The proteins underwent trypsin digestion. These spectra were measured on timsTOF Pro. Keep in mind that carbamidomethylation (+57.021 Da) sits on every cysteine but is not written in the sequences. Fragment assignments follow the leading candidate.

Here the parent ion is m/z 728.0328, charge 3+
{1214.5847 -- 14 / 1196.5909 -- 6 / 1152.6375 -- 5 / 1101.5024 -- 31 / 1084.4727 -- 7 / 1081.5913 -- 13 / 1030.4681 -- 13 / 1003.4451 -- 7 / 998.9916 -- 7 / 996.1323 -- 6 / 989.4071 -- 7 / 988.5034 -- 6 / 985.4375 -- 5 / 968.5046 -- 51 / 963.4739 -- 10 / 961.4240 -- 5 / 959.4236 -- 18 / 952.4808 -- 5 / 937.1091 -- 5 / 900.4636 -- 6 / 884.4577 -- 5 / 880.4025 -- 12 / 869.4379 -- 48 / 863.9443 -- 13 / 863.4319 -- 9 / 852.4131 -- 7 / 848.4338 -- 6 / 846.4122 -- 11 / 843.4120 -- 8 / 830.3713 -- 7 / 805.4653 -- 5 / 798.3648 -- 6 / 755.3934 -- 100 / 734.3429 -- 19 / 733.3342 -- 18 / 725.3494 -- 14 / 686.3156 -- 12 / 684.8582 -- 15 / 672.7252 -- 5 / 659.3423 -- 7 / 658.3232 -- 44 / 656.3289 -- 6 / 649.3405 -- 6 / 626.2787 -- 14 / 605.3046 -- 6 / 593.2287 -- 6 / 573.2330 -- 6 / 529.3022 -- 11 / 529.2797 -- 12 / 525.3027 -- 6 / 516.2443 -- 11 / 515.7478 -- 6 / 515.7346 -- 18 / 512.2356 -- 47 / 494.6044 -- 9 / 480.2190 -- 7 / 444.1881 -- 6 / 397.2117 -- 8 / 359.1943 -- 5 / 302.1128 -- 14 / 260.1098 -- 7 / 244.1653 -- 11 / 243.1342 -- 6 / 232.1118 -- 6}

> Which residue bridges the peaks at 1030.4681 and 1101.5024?
The separation is 71.0343, consistent with alanine (A) at residue mass 71.0371.

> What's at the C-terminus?
That is lysine (K).

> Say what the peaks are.
232.11: a2+
243.13: int(LE)
244.17: y2+
260.11: b2+
302.11: int(WD)
359.19: y3+
397.21: int(PEGI)
444.19: int(WDAA)
512.24: int(PEGID)
529.28: b5+
529.30: y5+
658.32: b6+
755.39: y7+
852.41: y8-NH3+
869.44: y8+
959.42: b8+
968.50: y9+
1030.47: b9+
1081.59: y10+
1101.50: b10+
1152.64: y11+
1196.59: b11-H2O+
1214.58: b11+

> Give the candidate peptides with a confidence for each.
CVGVLEWDAAIVNPEGIDPK (confident, 99%)

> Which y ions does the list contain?
y2, y3, y5, y7, y8, y9, y10 and y11.